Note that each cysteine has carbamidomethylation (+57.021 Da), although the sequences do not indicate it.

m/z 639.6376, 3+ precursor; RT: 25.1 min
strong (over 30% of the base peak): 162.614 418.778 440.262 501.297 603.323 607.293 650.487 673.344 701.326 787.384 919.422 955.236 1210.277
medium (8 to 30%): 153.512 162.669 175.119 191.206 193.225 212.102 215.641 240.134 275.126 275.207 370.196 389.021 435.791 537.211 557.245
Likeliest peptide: HHIIGDNPNNSDYPAPR, probability 0.99
Modifications: none | Mass error: -0.8 ppm | Share of listed intensity explained: 54% | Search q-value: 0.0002 | Precursor neutral mass: 1915.891 Da | Order taken from the database: G5-D6, P8-N9, N10-D12, P14-P16
Annotated peaks:
| m/z | ion |
|---|---|
| 175.119 | y1+ +R |
| 440.262 | y4+ +PAP |
| 603.323 | y5+ +Y |
| 919.422 | y8+ +NSD |
| 275.126 | b2+ +HH |
| 501.297 | b4+ +II |
| 673.344 | b6+ +GD |
| 787.384 | b7+ +N |
| 701.326 | y6-NH3+ |
| 557.245 | y10-NH3++ |
| 370.196 | b3-H2O+ |
| 212.102 | int. NP |

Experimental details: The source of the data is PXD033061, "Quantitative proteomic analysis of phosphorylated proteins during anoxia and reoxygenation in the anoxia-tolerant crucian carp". Origin (species): Carassius carassius. Cleavage enzyme: trypsin. Spectra from Q Exactive.